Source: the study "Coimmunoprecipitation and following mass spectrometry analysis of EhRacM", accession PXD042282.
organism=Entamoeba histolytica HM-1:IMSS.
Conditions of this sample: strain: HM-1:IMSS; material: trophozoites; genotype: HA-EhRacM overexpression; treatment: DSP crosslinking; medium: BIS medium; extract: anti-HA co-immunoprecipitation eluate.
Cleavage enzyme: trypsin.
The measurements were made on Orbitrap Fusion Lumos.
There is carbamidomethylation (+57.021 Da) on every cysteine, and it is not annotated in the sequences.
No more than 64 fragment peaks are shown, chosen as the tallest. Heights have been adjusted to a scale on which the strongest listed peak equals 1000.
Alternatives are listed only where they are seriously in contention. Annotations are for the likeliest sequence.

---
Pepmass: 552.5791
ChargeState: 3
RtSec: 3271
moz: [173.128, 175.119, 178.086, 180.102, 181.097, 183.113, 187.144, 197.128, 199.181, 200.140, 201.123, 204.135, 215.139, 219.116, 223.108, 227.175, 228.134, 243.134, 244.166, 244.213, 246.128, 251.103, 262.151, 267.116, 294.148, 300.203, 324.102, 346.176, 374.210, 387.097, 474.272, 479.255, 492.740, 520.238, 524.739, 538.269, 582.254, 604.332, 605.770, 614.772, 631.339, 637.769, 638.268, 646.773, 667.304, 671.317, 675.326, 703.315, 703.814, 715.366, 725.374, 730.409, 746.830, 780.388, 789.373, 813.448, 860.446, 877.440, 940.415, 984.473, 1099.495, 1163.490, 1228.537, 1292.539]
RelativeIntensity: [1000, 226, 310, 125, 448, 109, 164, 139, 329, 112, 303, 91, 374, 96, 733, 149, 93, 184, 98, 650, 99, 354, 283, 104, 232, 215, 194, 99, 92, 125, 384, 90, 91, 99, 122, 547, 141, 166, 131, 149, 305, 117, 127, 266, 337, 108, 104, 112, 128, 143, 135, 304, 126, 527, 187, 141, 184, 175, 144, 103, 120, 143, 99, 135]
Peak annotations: 294.148 [y2], 538.269 [y4], 675.326 [y5], 789.373 [y6], 524.739 [y8^2+], 1163.490 [y9], 582.254 [y9^2+], 1292.539 [y10], 646.773 [y10^2+], 703.315 [y11^2+], 746.830 [y12^2+], 251.103 [b2], 474.272 [y4-64], 725.374 [y6-64], 984.473 [y8-64], 492.740 [y8-64^2+], 1099.495 [y9-64], 1228.537 [y10-64], 614.772 [y10-64^2+], 637.769 [y10-18^2+], 671.317 [y11-64^2+], 346.176 [b3-18], 223.108 [a2], 638.268 [y10-18^2+ 13C], 703.814 [y11^2+ 13C]
Peptide: YSIEDCVNHPFM(+15.99)K [0.99]
Monoisotopic mass: 1654.7120 Da
Precursor error: +2.1 ppm
Source protein: non-specific serine/threonine protein kinase (EHI_011510, C4M9I7)
Position in protein: 375-387
Measured neutral mass: 1654.715 Da